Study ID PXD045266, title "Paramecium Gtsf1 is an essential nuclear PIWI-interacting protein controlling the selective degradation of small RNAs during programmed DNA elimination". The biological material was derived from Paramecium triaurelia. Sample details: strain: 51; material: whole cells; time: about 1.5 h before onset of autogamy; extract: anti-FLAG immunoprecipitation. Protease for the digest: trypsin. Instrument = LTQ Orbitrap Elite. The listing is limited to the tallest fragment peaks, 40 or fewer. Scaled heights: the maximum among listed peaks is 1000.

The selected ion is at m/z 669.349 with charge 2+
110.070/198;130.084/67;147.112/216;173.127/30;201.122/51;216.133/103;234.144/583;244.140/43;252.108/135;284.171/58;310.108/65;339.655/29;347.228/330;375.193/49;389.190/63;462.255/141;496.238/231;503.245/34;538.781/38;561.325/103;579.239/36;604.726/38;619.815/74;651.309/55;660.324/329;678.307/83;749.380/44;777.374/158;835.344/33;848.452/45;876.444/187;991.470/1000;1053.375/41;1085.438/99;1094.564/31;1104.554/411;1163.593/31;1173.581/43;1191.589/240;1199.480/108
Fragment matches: none
Proposed peptides: unidentified
Neutral mass: 1336.683 Da